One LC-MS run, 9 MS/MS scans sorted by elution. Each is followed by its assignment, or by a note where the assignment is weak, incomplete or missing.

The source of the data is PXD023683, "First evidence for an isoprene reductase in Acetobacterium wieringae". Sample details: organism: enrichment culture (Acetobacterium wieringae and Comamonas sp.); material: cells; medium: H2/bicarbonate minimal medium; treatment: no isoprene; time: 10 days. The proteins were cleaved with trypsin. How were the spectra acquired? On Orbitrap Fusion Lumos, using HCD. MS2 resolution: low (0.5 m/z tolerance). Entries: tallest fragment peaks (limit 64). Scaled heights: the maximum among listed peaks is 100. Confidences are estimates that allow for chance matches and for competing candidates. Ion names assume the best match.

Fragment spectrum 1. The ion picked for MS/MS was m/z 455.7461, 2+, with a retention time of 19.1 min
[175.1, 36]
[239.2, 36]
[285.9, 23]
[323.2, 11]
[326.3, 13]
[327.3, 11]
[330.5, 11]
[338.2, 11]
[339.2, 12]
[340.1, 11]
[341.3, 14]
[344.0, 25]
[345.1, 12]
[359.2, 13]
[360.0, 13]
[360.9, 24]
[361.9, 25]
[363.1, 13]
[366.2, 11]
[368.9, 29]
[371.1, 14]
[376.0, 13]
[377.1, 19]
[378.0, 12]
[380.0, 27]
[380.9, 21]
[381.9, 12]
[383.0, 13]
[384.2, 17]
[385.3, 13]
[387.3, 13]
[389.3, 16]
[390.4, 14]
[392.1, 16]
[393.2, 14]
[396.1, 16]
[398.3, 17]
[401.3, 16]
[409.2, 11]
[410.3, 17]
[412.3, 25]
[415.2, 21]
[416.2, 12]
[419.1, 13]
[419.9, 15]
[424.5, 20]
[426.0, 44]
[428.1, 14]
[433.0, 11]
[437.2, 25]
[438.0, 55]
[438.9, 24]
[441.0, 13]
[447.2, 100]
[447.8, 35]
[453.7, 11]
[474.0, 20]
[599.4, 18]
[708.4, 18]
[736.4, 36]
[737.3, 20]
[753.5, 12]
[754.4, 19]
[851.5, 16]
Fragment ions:
y1 +R 175.1
y6 754.4
b3 +REE 415.2
b5 +LA 599.4
b6 +H 736.4
y3-17 366.2
b3-17 398.3
a3 387.3
parent-18^2 447.2
First choice: REELAHR (possible)

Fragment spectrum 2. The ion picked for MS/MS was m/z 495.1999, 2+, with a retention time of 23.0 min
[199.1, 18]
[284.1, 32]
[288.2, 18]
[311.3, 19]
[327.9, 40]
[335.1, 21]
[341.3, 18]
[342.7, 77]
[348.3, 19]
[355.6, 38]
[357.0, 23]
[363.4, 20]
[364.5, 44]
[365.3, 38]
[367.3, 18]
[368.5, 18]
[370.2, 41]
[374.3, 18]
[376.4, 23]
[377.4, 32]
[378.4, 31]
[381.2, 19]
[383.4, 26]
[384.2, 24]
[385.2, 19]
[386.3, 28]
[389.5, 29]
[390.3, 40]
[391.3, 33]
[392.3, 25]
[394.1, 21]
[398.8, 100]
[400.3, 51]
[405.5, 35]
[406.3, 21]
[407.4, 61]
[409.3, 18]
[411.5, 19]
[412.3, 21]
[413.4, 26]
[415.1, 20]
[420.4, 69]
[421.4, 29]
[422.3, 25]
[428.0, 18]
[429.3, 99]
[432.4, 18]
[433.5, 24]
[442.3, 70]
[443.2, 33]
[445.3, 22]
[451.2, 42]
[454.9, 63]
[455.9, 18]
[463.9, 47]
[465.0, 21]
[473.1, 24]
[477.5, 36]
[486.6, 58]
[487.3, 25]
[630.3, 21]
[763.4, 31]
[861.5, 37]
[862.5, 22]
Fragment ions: none made
First choice: unidentified

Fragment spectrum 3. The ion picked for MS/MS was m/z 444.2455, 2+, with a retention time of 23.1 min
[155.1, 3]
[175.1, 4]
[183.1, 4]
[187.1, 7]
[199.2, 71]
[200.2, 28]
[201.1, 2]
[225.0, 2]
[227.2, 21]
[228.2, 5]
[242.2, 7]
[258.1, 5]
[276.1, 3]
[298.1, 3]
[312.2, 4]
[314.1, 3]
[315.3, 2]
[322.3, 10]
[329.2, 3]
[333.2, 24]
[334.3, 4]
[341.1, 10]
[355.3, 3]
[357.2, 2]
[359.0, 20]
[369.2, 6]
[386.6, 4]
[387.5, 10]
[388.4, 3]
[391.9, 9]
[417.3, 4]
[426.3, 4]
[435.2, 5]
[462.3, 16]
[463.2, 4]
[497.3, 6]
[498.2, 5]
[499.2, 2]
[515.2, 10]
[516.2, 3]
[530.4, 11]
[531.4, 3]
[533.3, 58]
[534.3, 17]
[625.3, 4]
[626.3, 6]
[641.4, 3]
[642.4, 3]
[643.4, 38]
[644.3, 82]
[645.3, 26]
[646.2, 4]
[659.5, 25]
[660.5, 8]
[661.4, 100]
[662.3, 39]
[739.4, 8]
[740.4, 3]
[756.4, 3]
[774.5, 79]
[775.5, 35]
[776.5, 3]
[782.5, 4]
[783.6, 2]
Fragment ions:
y2 +EK 276.1
y3 +G 333.2
y4 +E 462.3
y5 +A 533.3
y6 +Q 661.4
y7 +L 774.5
b2 +IL 227.2
b3 +Q 355.3
b4 +A 426.3
y5-18 515.2
y6-17 644.3
y6-18^2 322.3
y7-18 756.4
a2 199.2
y4 isotope 463.2
y5 isotope 534.3
y6-17 isotope 645.3
y6 isotope 662.3
y7 isotope 775.5
First choice: ILQAEGEK (probable)
Formula: C38H66N10O14 | Monoisotopic mass: 886.4760 Da | Precursor error: +0.5 ppm

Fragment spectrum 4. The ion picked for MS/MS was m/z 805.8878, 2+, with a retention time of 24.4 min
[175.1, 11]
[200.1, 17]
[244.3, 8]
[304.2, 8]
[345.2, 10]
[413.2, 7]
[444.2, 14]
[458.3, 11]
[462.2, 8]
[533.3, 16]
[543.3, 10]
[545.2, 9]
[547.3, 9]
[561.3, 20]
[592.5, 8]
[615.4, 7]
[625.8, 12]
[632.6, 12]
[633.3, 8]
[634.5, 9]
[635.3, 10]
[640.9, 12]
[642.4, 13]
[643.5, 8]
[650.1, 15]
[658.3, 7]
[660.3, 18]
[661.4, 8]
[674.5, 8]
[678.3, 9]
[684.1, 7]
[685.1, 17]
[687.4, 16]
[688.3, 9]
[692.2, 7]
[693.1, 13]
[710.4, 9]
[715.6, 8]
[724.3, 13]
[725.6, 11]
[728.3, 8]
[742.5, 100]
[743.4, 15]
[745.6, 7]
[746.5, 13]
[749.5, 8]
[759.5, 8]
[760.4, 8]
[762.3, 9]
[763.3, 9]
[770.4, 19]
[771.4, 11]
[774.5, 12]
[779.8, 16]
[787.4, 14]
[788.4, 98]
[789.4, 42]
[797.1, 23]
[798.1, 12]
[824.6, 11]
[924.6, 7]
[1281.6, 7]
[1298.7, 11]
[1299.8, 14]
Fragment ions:
y1 +R 175.1
y4 +AVL 458.3
y7 +GGD 687.4
y8 +H 824.6
y13^2 692.2
y14^2 +N 749.5
b6 650.1
b7 +H 787.4
b8 +H 924.6
b4-17 413.2
b6-17 633.3
b7-17 770.4
a2 200.1
parent-18^2 797.1
y7 isotope 688.3
b7-17 isotope 771.4
First choice: INDSYGHHGGDAVLR (likely)

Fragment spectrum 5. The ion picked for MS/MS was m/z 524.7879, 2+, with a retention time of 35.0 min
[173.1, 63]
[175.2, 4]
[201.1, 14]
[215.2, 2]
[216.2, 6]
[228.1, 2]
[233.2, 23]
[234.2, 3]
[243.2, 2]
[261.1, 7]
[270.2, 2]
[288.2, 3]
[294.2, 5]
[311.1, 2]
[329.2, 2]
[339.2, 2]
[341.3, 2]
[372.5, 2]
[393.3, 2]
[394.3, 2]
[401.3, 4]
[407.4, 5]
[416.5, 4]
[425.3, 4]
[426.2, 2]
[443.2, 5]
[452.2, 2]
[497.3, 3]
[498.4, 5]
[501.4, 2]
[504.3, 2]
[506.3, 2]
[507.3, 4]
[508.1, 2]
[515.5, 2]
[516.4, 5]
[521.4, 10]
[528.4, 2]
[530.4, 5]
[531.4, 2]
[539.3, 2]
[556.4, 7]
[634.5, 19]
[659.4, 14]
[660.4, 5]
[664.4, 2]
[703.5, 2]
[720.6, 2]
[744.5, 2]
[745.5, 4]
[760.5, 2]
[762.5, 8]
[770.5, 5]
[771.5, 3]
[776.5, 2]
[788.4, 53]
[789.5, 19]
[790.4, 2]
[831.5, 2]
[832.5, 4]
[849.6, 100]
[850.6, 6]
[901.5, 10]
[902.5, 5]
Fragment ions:
y1 +R 175.2
y2 +L 288.2
y3 +L 401.3
y4 +E 530.4
y5 +E 659.4
y6 +E 788.4
y7 +L 901.5
b2 +FL 261.1
y2-18 270.2
y6-18 770.5
b2-18 243.2
a2 233.2
y4 isotope 531.4
y5 isotope 660.4
y6 isotope 789.5
y7 isotope 902.5
First choice: FLEEELLR (confident)
Formula: C48H77N11O15 | Monoisotopic mass: 1047.5601 Da | Precursor error: +1.1 ppm

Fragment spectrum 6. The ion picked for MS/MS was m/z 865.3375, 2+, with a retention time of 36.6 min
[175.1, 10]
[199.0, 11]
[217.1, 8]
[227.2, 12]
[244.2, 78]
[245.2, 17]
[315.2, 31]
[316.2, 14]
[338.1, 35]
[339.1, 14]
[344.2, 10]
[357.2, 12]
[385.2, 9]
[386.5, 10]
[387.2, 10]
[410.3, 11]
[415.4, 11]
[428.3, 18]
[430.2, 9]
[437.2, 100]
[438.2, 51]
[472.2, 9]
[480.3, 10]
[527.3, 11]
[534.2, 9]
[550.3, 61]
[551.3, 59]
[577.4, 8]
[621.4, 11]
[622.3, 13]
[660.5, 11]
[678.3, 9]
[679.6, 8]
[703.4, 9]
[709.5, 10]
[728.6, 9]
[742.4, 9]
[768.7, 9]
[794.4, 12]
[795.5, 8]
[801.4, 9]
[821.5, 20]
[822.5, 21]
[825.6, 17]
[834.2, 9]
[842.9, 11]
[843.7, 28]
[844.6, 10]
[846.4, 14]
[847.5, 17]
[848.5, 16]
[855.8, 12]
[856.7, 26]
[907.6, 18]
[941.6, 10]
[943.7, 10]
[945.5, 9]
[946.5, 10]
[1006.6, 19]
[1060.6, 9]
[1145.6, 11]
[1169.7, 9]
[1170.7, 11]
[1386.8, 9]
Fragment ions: none made
First choice: unknown

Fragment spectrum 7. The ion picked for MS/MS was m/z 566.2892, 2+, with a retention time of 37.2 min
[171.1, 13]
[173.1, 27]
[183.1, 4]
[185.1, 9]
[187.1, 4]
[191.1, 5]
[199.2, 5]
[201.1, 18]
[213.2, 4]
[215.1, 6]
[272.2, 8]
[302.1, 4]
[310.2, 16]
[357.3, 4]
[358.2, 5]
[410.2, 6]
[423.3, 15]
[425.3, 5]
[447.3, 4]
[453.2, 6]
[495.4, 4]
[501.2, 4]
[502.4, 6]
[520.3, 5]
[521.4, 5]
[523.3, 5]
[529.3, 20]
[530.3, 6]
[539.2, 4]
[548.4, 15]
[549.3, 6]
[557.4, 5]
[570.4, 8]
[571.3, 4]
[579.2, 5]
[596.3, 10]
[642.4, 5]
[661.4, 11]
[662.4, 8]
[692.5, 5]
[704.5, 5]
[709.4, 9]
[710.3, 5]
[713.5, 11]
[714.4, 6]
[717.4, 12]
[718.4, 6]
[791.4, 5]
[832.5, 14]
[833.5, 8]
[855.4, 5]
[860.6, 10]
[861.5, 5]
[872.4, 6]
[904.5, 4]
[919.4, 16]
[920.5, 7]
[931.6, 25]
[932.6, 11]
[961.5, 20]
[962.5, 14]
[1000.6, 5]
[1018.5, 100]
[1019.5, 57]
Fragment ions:
y2 +YK 310.2
y3 +L 423.3
y4 +F 570.4
y5 +F 717.4
y6 +D 832.5
y7 +E 961.5
y8 +G 1018.5
b2 +IG 171.1
b6 709.4
y8-18 1000.6
a3 272.2
parent-18^2 557.4
b6 isotope 710.3
y5 isotope 718.4
y6 isotope 833.5
y7 isotope 962.5
y8 isotope 1019.5
First choice: IGEDFFLYK (confident)
Formula: C56H78N10O15 | Monoisotopic mass: 1130.5648 Da | Precursor error: -0.9 ppm

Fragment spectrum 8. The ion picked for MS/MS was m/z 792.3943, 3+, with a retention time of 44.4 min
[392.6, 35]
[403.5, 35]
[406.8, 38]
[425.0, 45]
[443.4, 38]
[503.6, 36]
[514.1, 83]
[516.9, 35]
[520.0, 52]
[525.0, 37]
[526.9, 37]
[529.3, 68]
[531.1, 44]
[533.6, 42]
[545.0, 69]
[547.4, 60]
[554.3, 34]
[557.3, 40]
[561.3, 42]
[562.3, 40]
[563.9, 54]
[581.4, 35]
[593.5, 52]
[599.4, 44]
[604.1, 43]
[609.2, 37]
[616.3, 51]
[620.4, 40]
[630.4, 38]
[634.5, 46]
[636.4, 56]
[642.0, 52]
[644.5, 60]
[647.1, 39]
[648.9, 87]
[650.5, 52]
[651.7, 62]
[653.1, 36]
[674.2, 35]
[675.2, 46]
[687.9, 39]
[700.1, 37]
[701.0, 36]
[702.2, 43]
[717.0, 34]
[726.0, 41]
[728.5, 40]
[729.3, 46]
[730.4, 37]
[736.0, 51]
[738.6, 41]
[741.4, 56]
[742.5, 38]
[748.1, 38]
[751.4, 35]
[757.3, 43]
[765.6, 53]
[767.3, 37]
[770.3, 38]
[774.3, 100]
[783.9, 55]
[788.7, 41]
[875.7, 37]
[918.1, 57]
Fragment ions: none made
First choice: no reliable match

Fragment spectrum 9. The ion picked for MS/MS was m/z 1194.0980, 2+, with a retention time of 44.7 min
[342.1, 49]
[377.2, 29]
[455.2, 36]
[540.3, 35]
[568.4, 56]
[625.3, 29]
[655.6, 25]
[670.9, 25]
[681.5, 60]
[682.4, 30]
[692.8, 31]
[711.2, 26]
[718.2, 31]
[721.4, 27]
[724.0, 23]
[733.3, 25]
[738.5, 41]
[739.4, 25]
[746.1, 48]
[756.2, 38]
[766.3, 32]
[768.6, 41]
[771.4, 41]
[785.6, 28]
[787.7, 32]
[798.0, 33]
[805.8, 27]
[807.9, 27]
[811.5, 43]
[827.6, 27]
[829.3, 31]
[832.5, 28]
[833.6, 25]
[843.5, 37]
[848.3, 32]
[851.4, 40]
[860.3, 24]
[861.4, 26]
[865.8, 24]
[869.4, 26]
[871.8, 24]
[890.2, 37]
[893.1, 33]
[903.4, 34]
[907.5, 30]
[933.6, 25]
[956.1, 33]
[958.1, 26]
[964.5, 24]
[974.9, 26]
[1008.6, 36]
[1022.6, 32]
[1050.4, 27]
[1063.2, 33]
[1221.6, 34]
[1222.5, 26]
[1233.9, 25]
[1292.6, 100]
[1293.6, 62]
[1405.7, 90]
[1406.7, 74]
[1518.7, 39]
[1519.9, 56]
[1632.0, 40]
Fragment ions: none made
First choice: unknown